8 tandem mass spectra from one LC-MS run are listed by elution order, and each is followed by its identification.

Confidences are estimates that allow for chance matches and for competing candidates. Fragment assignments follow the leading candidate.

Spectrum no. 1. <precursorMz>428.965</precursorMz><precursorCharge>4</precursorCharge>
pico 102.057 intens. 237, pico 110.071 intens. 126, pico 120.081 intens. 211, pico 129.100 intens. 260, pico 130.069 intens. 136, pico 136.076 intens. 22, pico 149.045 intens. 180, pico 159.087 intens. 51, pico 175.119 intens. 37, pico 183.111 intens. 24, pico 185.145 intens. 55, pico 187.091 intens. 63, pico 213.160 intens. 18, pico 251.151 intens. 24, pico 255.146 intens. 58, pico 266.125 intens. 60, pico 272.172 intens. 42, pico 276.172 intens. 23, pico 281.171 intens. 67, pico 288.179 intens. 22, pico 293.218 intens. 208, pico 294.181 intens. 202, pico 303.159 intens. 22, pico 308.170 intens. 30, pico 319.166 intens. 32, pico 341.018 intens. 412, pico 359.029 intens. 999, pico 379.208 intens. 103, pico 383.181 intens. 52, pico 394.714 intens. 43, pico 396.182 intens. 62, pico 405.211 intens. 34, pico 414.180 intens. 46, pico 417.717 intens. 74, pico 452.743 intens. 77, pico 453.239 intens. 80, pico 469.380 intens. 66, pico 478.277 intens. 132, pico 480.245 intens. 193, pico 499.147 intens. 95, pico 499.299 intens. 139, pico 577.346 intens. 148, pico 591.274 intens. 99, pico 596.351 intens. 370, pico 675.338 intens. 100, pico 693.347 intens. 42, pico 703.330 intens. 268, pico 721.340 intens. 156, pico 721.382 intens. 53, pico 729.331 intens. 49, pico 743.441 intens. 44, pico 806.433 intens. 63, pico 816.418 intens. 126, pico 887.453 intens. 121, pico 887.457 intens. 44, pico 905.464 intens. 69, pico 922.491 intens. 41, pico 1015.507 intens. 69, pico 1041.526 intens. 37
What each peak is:
102.057: a1
110.071: immonium H
120.081: immonium F
276.172: y2-H2O
294.181: y2
308.170: internal HLG
379.208: internal GHLA
396.182: y7-NH3^2+
405.211: y3-H2O
414.180: b3
417.717: b7^2+
453.239: b8^2+
480.245: y4
591.274: y5-H2O
693.347: a6
703.330: b6-H2O
721.340: b6
816.418: b7-H2O
887.453: b8-H2O
905.464: b8
1015.507: b9-H2O
Candidate peptides:
1) EFHLGHLAQAEGEFK | 90%

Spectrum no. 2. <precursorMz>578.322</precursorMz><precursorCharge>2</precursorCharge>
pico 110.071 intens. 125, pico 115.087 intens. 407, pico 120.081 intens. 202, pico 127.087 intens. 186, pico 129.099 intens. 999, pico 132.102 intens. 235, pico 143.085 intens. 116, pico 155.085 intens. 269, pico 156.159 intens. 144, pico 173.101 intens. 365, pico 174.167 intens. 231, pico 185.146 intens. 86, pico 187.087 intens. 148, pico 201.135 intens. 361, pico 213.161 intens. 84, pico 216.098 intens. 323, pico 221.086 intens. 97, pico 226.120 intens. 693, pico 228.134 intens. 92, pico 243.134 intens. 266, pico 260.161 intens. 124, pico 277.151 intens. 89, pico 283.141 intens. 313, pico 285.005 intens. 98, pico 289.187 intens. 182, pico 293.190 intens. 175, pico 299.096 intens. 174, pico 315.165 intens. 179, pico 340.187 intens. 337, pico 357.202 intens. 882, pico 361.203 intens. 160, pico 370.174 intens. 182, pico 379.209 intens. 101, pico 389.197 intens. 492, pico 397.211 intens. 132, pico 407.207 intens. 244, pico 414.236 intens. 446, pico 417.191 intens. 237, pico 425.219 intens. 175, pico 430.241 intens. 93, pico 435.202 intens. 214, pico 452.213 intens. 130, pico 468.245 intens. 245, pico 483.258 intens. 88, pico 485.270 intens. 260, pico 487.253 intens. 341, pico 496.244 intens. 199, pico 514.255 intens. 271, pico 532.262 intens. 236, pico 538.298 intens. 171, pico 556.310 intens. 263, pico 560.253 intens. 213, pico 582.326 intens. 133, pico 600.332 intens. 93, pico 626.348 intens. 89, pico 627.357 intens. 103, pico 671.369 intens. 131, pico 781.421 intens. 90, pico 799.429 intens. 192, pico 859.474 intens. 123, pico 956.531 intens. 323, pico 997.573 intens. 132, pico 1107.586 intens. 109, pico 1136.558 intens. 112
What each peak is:
132.102: y1
226.120: internal AGP
243.134: y2-NH3
260.161: y2
283.141: internal GPQ
315.165: internal SQV
340.187: y3-NH3
370.174: b4-H2O
397.211: y4-NH3
414.236: y4
468.245: y5-NH3
485.270: y5
487.253: b5
556.310: y6
582.326: b6-H2O
600.332: b6
671.369: b7
781.421: b9-H2O
799.429: b9
Candidate peptides:
1) ATSQVLAAGPQL | 99%

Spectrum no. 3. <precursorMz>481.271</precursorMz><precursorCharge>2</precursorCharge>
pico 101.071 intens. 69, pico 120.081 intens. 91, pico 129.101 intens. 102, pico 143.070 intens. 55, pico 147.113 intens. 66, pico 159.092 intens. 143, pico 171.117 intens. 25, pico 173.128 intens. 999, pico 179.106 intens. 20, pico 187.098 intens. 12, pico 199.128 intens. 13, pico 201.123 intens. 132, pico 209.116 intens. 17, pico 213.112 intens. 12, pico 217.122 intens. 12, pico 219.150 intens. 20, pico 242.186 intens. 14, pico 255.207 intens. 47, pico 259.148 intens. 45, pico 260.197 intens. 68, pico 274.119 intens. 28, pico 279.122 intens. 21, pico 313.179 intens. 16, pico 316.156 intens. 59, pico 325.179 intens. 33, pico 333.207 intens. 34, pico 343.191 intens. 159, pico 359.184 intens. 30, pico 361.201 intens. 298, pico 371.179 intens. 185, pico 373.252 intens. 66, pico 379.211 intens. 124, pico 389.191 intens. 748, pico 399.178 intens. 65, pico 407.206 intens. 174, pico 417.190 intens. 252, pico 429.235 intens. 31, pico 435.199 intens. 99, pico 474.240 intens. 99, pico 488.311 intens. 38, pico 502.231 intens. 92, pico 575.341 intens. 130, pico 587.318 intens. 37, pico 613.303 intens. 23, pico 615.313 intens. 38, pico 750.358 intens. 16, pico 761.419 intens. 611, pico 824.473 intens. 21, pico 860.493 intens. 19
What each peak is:
129.101: y1-H2O
147.113: y1
159.092: immonium W
173.128: a2
201.123: b2
242.186: y2-H2O
260.197: y2
274.119: internal WS
429.235: internal SDIL
474.240: b4
488.311: y4
502.231: internal WSDI
575.341: y5
761.419: y6
860.493: y7
Candidate peptides:
1) TVWSDILK | 99%

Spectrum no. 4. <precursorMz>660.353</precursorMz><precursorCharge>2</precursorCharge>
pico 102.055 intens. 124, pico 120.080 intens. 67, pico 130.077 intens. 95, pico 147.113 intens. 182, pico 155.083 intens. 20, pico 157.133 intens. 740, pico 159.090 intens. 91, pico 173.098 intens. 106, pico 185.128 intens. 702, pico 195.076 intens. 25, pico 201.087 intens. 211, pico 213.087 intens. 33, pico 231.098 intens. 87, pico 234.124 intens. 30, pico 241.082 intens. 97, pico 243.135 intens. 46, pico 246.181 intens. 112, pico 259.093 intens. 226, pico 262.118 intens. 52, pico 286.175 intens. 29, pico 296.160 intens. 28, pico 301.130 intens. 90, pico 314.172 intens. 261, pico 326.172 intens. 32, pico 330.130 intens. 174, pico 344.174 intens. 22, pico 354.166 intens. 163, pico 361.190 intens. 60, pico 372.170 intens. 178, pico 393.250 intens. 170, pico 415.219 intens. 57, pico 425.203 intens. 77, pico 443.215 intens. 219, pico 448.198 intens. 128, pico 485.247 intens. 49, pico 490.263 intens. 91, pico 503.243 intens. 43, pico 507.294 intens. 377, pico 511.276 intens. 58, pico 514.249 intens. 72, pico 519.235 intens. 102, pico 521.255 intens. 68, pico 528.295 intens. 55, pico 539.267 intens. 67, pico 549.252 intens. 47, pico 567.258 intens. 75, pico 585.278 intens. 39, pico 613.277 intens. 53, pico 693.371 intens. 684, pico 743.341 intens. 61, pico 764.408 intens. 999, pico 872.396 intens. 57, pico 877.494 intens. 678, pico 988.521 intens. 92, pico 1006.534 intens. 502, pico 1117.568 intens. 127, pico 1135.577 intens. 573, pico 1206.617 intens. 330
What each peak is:
102.055: immonium E
120.080: immonium F
147.113: y1
157.133: a2
159.090: immonium W
185.128: b2
201.087: internal AE
231.098: internal EE-CO
234.124: internal NF-CO
241.082: internal EE-H2O
243.135: internal EL
246.181: y2
259.093: internal EE
262.118: internal NF
286.175: a3
296.160: b3-H2O
301.130: internal WN
314.172: b3
330.130: internal AEE
393.250: y3
415.219: a4
425.203: b4-H2O
443.215: b4
448.198: internal WNF
485.247: internal LAWN
490.263: y4-NH3
507.294: y4
519.235: internal AWNF
693.371: y5
764.408: y6
877.494: y7
988.521: y8-H2O
1006.534: y8
1117.568: y9-H2O
1135.577: y9
1206.617: y10
Candidate peptides:
1) LAEELAWNFVK | 99%

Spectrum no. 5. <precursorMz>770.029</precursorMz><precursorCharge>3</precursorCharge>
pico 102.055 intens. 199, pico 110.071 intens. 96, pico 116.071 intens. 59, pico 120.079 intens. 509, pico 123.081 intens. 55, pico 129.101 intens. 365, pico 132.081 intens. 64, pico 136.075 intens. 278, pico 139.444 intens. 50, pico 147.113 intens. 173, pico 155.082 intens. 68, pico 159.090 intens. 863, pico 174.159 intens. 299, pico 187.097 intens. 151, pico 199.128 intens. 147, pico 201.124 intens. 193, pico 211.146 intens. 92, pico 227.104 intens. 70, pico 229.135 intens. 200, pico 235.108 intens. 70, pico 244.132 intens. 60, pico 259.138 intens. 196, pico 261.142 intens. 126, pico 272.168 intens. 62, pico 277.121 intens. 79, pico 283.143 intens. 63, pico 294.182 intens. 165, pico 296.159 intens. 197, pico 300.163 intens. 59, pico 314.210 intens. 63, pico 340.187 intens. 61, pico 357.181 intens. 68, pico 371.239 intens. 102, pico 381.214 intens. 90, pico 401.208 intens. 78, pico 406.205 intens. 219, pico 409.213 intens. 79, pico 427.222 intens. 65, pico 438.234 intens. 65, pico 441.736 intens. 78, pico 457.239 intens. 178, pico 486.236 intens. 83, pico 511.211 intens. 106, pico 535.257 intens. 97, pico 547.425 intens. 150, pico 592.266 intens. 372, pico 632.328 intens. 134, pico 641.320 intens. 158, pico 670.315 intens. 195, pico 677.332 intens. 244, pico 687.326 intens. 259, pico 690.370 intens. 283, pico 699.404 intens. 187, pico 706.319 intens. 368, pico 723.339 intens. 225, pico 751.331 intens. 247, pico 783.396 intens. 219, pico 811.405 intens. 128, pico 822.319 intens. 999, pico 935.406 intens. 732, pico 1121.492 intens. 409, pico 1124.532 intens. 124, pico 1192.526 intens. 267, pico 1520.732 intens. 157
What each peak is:
102.055: a1
120.079: immonium F
159.090: immonium W
211.146: internal PI
235.108: internal FS
340.187: internal PIE
357.181: internal IEGG
406.205: y4
409.213: b4-H2O
427.222: b4
486.236: internal AWLD
535.257: y5
592.266: y6
670.315: b7
783.396: b8
822.319: y8
935.406: y9
1121.492: y10
1192.526: y11
Candidate peptides:
1) ESPIEGGLFSVAWLDDGEGSSR | 90%

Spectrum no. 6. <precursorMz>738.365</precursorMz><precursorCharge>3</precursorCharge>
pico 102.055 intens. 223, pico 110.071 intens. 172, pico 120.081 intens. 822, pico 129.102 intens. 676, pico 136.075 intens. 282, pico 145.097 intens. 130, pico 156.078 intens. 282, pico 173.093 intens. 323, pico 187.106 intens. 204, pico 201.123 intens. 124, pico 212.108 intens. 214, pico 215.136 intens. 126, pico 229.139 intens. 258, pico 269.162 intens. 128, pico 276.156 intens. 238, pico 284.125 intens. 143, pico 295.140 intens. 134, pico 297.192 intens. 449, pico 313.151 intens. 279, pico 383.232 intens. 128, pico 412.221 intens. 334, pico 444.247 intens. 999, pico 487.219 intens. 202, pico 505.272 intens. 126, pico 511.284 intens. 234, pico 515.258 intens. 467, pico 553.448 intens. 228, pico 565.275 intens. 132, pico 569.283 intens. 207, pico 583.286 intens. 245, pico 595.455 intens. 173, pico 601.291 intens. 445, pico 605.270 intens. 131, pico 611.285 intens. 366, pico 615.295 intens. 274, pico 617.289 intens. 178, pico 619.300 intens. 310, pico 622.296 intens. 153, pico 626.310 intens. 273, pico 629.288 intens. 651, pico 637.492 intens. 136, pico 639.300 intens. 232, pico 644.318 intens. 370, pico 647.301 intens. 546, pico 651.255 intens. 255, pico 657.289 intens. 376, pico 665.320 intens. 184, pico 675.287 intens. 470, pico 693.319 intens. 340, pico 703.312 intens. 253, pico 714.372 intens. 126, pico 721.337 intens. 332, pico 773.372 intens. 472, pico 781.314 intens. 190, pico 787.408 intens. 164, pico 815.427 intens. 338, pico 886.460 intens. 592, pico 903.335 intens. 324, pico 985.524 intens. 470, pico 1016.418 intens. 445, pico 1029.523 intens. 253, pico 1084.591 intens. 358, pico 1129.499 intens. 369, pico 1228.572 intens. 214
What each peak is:
102.055: immonium E
276.156: y2
297.192: internal PAK
444.247: y4
626.310: y6-H2O
773.372: y7
886.460: y8
903.335: b9
985.524: y9
1016.418: b10
1084.591: y10
1129.499: b11
1228.572: b12
Candidate peptides:
1) DGENVDASDLLVVLEEAPAKE | 90%

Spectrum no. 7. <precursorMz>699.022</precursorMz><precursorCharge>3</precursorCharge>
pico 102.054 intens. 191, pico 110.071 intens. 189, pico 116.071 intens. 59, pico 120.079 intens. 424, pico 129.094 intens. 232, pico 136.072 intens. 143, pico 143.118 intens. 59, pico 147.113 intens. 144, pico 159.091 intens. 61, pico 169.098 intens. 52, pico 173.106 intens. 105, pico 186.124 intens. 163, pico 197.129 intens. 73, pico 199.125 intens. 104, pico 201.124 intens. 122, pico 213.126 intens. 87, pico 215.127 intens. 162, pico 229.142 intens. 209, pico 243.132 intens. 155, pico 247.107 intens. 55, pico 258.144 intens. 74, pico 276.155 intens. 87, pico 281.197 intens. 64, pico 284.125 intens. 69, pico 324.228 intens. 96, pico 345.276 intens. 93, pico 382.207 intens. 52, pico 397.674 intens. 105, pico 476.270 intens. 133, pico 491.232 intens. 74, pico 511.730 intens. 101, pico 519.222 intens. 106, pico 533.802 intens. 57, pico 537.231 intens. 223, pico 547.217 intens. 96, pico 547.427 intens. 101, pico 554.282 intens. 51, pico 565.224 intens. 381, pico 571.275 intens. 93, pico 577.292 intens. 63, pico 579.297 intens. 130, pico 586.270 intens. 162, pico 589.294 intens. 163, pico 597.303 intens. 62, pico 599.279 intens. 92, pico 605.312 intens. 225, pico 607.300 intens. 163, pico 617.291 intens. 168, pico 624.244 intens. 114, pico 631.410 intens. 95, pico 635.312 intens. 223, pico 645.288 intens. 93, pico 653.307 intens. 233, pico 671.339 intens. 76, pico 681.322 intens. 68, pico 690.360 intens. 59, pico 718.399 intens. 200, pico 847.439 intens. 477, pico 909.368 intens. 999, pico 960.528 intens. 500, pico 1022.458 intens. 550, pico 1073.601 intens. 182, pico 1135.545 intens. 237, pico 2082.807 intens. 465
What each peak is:
102.054: immonium E
110.071: immonium H
147.113: y1
201.124: internal SI
243.132: internal LE
258.144: y2-H2O
276.155: y2
397.674: b8^2+
476.270: y4
511.730: b10^2+
605.312: y5
624.244: b6
718.399: y6
847.439: y7
909.368: b9
960.528: y8
1022.458: b10
1073.601: y9
1135.545: b11
Candidate peptides:
1) HNGEADAVDLLLEIESIEK | 99%

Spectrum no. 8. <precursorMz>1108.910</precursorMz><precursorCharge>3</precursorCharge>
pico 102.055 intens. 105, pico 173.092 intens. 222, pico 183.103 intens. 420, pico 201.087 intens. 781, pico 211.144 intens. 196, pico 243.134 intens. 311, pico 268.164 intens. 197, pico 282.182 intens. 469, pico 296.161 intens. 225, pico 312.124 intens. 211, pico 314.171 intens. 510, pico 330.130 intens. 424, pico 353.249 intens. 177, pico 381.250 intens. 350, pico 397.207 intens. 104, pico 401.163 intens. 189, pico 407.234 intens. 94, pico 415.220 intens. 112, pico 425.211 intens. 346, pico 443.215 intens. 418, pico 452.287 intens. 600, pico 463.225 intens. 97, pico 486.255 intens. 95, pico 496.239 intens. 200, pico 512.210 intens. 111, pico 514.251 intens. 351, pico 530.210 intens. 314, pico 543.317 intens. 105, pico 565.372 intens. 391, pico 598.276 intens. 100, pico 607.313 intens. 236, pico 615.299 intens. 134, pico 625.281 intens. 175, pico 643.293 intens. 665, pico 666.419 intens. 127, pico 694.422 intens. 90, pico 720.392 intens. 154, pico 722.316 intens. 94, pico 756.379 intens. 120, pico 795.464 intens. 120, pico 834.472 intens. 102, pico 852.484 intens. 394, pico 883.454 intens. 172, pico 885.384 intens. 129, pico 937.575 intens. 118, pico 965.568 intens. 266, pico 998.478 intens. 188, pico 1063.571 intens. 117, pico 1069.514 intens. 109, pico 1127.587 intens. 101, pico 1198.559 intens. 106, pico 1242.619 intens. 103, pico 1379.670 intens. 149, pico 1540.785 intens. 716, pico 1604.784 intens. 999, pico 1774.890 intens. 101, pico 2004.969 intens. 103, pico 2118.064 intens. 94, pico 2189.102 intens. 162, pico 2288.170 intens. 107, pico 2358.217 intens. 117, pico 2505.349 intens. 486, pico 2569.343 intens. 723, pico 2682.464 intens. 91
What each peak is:
102.055: a1
173.092: a2
201.087: b2
211.144: internal IP
243.134: internal IE
268.164: internal GIP
282.182: internal PLA
296.161: b3-H2O
314.171: b3
330.130: internal EAE
381.250: internal PLAV
397.207: internal EGIP
407.234: y3
415.220: a4
443.215: b4
452.287: internal PLAVA
486.255: a5
496.239: b5-H2O
514.251: b5
543.317: y5-CH4SO
565.372: internal PLAVAI
607.313: y5
615.299: a6
625.281: b6-H2O
643.293: b6
720.392: y6
756.379: b7
883.454: y7
1127.587: y9
1242.619: y10
1379.670: y11
1540.785: y13-CH4SO
1604.784: y13
1774.890: y15
2004.969: y17
2118.064: y18
2189.102: y19
2288.170: y20
2505.349: y23-CH4SO
2569.343: y23
Candidate peptides:
1) EAIEAEIPLAVAITEGIPQHDMLYIAEM(+15.99)LK | 99%

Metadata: Proteins were digested with trypsin.